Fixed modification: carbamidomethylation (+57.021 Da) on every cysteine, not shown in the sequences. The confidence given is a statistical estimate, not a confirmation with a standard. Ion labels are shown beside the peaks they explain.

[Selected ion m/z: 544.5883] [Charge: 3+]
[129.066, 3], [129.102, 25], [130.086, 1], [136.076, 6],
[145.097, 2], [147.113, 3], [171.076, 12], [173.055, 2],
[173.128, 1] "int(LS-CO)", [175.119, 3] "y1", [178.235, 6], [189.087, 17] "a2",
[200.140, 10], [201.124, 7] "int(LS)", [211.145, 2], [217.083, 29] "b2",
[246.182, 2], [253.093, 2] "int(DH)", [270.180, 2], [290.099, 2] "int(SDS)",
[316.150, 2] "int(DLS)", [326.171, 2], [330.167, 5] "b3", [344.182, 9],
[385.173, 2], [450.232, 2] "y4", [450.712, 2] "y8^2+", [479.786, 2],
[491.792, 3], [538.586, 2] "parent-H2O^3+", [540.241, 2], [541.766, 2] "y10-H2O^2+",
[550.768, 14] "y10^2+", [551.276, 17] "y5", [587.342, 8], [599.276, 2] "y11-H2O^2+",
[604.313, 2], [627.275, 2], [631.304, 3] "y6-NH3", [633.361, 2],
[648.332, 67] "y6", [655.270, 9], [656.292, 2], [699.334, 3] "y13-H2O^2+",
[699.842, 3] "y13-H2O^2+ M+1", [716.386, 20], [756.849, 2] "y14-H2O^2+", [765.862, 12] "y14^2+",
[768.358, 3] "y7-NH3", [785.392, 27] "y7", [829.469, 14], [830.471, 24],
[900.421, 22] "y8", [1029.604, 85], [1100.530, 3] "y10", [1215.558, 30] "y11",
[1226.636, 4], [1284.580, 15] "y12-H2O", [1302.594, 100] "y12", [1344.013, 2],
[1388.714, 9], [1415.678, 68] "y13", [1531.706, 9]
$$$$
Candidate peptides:
1. TDLSDSIDHPTTSSR 99%
Calculated monoisotopic mass: 1630.7435 Da | Matched intensity: 62% | Neutral mass: 1630.743 Da | Stretches of unproven order: S6-I7, T12-S14

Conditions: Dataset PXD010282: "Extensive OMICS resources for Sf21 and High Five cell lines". Species listed for the study: Spodoptera frugiperda and Trichoplusia ni. Recorded for this sample: strain: High Five; material: cells; extract: tryptic peptides, high pH reversed-phase prefractionated; method: MaxQuant Andromeda peak list, HCD FTMS. The protease here was trypsin. Peaks come from MaxQuant's processed lists, in which most multiply charged fragments are given as 1+.